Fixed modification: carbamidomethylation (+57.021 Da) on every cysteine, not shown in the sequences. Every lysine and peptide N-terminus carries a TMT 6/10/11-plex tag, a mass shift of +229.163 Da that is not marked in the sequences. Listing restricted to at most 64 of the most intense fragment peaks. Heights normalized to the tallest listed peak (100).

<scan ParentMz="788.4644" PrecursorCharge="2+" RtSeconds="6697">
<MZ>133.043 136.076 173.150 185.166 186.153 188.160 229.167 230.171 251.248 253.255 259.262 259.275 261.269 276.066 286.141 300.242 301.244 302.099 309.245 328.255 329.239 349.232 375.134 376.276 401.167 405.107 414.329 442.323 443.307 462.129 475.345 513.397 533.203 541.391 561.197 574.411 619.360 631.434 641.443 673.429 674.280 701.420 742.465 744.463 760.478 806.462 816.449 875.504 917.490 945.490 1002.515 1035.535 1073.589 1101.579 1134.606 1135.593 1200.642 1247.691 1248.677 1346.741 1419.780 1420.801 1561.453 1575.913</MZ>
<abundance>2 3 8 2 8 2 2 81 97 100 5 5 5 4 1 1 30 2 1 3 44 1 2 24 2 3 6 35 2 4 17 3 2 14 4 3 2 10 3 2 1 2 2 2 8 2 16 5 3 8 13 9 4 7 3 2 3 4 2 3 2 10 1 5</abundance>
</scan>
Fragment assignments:
| m/z | ion |
|---|---|
| 133.043 | imm(C(cam)) |
| 230.171 | cleaved tag |
| 276.066 | internal CD |
| 286.141 | internal EGV |
| 301.244 | a1 |
| 302.099 | internal DEG |
| 329.239 | b1 |
| 375.134 | internal VCD |
| 376.276 | y1 |
| 401.167 | internal DEGV |
| 405.107 | internal CDE |
| 414.329 | a2 |
| 442.323 | b2 |
| 462.129 | internal CDEG |
| 475.345 | y2 |
| 513.397 | a3 |
| 541.391 | b3 |
| 574.411 | y3 |
| 631.434 | y4 |
| 673.429 | a4 |
| 701.420 | b4 |
| 742.465 | y5-H2O |
| 760.478 | y5 |
| 816.449 | b5 |
| 875.504 | y6 |
| 945.490 | b6 |
| 1002.515 | b7 |
| 1035.535 | y7 |
| 1073.589 | a8 |
| 1101.579 | b8 |
| 1134.606 | y8 |
| 1200.642 | b9 |
| 1247.691 | y9 |
| 1575.913 | p |
Matches: {"VLVCDEGVVK": "almost certain"}
Modifications: only the fixed ones
Molecular formula: C64[13C]8H124N14[15N]2O20S
Theoretical neutral mass: 1574.9108 Da
Error: +2.2 ppm
Protein's organism: Mytilus galloprovincialis
Order taken from the database: none

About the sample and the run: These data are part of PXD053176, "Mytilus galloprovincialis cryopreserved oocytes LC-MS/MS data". The biological material was derived from Mytilus galloprovincialis. The digesting enzyme was trypsin. Instrument for these spectra: LTQ Orbitrap Elite.